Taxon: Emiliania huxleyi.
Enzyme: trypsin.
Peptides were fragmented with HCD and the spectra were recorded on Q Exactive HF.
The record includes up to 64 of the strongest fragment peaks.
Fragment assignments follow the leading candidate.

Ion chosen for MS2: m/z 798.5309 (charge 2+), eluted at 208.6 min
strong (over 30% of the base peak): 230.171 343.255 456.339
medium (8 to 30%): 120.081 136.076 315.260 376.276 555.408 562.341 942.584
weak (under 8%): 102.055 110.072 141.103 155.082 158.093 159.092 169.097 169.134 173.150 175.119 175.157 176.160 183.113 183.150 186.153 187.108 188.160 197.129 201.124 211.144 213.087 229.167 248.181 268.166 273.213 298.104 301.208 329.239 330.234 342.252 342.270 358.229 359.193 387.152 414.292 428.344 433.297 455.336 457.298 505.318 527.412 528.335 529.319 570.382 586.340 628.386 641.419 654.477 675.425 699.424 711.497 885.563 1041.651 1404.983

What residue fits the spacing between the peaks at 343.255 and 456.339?
The peaks are 113.084 apart, matching leucine or isoleucine (L/I) with residue mass 113.084.

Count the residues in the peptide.
It has 11 residues.

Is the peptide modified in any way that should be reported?
Yes, as follows: a TMT 6/10/11-plex tag on the N-terminus and a TMT 6/10/11-plex tag on K11.

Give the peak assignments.
376.276 y1 +K[+229.1629]; 505.318 y2 +E; 562.341 y3 +G; 675.425 y4 +L; 885.563 y6 +PI; 942.584 y7 +G; 1041.651 y8 +V; 343.255 b1 +[+229.1629]-I; 456.339 b2 +L; 555.408 b3 +V; 654.477 b4 +V; 711.497 b5 +G; 315.260 a1; 428.344 a2; 527.412 a3; 155.082 internal-GP; 183.150 internal-PI-CO; 211.144 internal-PI; 268.166 internal-GPI; 102.055 imm E; 230.171 whole tag

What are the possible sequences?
{"[+229.1629]-ILVVGPILGEK[+229.1629]": "99%"}

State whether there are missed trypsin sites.
Missed cleavages: none.

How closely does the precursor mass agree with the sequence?
The expected m/z is 798.5287, making the error +2.8 ppm.

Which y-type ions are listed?
y1, y2, y3, y4, y6, y7 and y8.